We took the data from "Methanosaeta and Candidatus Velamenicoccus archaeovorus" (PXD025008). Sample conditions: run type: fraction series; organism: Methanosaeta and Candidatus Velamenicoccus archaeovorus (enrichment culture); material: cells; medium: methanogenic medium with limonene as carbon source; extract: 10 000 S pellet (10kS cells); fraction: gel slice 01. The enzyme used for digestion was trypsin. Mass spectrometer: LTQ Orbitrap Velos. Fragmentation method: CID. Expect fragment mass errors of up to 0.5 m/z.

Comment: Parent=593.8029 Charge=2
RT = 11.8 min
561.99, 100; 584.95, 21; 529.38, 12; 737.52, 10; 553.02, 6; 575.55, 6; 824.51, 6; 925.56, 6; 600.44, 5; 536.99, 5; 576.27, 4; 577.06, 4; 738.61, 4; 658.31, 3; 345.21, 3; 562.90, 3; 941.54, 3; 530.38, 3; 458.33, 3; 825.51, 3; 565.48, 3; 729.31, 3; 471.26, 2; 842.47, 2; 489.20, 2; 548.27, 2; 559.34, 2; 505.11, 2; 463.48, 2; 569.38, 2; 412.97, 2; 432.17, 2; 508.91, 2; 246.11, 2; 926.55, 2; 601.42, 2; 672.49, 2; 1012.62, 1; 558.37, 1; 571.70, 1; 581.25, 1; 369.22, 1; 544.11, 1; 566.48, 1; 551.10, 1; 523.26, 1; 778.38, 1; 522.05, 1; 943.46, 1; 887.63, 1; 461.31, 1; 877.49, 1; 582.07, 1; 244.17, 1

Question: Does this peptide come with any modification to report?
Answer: Yes, the peptide is modified: oxidation on M3.

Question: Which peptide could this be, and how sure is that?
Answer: GGM[Oxidation]TSHAALVAR
Est. probability: 99%

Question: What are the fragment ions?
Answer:
y4: 458.33
y9++: 463.48
y5: 529.38
y5 isotope: 530.38
y10++: 536.99
a6: 559.34
y11++: 565.48
precursor-H2O++: 584.95
y6: 600.44
y6 isotope: 601.42
b7: 658.31
b8: 729.31
y7: 737.52
y7 isotope: 738.61
y8: 824.51
y8 isotope: 825.51
b9: 842.47
y9: 925.56
y9 isotope: 926.55
b10: 941.54